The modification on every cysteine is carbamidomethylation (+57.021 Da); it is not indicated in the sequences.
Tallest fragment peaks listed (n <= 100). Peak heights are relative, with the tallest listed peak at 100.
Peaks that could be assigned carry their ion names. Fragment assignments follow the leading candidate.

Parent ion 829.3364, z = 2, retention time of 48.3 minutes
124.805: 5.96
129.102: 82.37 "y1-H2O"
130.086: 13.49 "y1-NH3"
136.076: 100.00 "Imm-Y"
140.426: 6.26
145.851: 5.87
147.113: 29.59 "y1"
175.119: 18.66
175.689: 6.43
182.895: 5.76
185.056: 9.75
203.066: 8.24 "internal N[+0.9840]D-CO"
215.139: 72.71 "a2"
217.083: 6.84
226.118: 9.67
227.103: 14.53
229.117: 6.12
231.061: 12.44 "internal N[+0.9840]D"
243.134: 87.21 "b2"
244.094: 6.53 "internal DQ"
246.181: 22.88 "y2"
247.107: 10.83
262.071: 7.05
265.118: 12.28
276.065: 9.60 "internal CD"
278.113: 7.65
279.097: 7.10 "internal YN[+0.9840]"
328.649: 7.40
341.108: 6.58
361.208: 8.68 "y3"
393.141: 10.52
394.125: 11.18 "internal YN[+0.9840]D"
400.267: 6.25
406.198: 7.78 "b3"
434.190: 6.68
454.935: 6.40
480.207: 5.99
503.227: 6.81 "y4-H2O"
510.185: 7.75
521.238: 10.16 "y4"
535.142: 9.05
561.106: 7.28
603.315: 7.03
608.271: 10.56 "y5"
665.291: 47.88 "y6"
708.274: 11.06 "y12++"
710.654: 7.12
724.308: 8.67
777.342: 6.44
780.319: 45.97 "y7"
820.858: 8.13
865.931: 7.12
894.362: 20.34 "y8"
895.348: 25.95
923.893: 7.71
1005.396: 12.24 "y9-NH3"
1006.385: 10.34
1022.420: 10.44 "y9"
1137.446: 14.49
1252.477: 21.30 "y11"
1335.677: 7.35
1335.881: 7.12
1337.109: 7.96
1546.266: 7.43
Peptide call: IEYN[+0.9840]DQNDGSCDVK
Match probability: 99%
Mods: deamidation on N4
Monoisotopic mass: 1656.6573 Da
Error: +0.5 ppm
Explained intensity: 67%
From protein: Filamin-B (FLNB, O75369)
Position in protein: 594-607
Taxon: Homo sapiens
Order taken from the database: I1-E2, N4-D5

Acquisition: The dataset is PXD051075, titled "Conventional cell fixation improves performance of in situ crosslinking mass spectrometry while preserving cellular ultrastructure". Species in the dataset: Escherichia coli and Homo sapiens. Experimental condition: strain: A549; material: cells; treatment: 4% formaldehyde fixation + 0.1% Triton X-100 permeabilization; dose: 1 mM labeling reagent; time: 30 min labeling; medium: Ham's F-12K with 10% FBS. The peptides come from proteins digested with trypsin. Spectra were acquired by HCD fragmentation; the instrument was Orbitrap Eclipse.